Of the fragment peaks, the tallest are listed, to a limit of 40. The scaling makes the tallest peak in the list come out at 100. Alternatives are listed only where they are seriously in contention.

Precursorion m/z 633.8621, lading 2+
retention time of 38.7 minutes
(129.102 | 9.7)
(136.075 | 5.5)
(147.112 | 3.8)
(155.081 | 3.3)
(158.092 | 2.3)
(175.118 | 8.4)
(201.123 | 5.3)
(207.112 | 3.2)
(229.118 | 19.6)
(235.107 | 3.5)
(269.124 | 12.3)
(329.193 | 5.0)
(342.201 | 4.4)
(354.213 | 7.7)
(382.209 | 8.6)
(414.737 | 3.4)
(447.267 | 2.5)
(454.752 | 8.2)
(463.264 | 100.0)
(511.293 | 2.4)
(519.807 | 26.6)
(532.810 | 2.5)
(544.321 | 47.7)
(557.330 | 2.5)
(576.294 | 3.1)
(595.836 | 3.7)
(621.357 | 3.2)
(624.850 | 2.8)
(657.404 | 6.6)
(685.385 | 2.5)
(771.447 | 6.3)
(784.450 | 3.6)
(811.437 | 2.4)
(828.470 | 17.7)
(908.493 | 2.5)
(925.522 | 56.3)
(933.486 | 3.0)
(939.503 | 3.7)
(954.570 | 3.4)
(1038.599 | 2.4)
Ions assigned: y1 = 175.12, y4 = 447.27, y5 = 544.32, y6 = 657.40, y7 = 771.45, y8 = 828.47, y8++ = 414.74, y9 = 925.52, y9++ = 463.26, y10 = 1038.60, y10++ = 519.81, b2 = 229.12, b3 = 342.20, y1-NH3 = 158.09, y8-NH3 = 811.44, y9-NH3 = 908.49, y9-NH3++ = 454.75, y10-NH3++ = 511.29, a2 = 201.12, internal PG = 155.08, internal PGN = 269.12, internal LPGN = 382.21
Match: LDLPGNLPGSKR
Conf.: 99%
PTMs: none
Calculated monoisotopic mass: 1265.7092 Da
Precursor error: +0.4 ppm
Precursor neutral mass: 1265.710 Da
Stretches of unproven order: L1-D2, G9-K11

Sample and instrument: The sample comes from Homo sapiens. The sample: strain: HaCaT; material: keratinocyte cell lysate; medium: DMEM with 10% fetal bovine serum. The protein sample was treated with trypsin for digestion. Spectra were acquired by HCD fragmentation; the instrument was Orbitrap Fusion.